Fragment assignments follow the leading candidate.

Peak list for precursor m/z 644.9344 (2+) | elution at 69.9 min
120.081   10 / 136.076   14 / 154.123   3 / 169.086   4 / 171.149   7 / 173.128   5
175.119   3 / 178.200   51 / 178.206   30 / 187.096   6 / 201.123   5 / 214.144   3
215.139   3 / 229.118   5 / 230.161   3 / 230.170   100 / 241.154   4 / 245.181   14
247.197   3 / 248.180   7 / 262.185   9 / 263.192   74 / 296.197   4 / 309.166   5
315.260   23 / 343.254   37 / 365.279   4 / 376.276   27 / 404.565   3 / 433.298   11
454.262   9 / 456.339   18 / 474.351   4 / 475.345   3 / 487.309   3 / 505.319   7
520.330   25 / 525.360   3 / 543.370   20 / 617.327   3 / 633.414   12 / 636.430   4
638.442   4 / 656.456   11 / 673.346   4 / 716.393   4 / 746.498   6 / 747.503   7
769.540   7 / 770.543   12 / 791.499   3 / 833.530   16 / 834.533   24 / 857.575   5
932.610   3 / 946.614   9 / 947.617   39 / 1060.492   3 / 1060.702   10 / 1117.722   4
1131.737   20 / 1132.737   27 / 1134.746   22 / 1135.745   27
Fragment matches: 376.276 = y1 | 433.298 = y2 | 520.330 = y3 | 633.414 = y4 | 746.498 = y5 | 833.530 = y6 | 946.614 = y7 | 343.254 = b1 | 456.339 = b2 | 543.370 = b3 | 656.456 = b4 | 769.540 = b5 | 525.360 = b3-H2O | 638.442 = b4-H2O | 315.260 = a1 | 230.170 = cleaved tag
Peptide call: [+229.1629]-IISLLSGK[+229.1629], confident, 99%
Formula: C54[13C]8H111N11[15N]2O15
Backbone bonds with an ion: 7 of 7
Source protein: Golgb1 protein (Golgb1, B2RWW2)
Location: 2372-2379
Organism: Mus musculus
Observed mass: 1287.854 Da
Order taken from the database: none

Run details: This one is from Mus musculus. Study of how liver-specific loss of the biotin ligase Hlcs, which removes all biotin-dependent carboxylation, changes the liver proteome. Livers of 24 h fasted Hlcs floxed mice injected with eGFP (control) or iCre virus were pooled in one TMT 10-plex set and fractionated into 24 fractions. For digestion, trypsin was used. Instrument: Orbitrap Fusion Lumos (fragmentation by HCD).